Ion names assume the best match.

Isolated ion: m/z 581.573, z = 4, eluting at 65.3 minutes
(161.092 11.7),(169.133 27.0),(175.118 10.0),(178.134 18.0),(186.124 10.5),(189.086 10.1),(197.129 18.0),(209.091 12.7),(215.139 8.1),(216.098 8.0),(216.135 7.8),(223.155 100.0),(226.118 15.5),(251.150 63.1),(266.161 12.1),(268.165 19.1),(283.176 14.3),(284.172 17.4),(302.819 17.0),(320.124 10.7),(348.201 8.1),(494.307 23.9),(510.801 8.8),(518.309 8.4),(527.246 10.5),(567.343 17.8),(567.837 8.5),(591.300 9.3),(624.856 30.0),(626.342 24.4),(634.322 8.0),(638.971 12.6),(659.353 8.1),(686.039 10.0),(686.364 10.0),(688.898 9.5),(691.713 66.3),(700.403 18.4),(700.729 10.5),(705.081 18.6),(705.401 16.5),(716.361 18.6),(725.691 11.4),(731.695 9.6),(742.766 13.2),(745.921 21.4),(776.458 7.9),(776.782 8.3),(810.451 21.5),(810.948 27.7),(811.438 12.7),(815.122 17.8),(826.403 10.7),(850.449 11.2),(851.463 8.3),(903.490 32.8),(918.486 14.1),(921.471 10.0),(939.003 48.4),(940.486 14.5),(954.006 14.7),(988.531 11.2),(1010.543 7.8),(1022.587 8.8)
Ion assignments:
- PV-CO internal, 169.133
- y1, 175.118
- PV internal, 197.129
- a2, 223.155
- b2, 251.150
- PVA internal, 268.165
- b3, 348.201
- y9^2, 510.801
- b5, 518.309
- y10^2, 567.343
- y11^2, 624.856
- y16^3, 626.342
- y17^3, 659.353
- b6-H2O, 686.364
- y12^2, 688.898
- y18^3, 691.713
- y13^2, 745.921
- y14^2, 810.451
- y14^2 M+1, 810.948
- y15^2, 903.490
- y16^2, 939.003
- y17^2, 988.531
Candidate: HIPVAWENKDIYAAAIRSLR (0.99)
Share of listed intensity explained: 53%; From protein: HECT domain E3 ubiquitin protein ligase 4 (Hectd4, E9Q2E4); Taxon: Mus musculus; Neutral mass: 2322.263 Da; Stretches of unproven order: H1-I2, Y12-L19

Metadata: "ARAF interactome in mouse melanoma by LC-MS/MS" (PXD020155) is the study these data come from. Taxon: Mus musculus. Peptides were generated by digestion with trypsin. MS2 spectra: HCD, acquired on Q Exactive HF-X.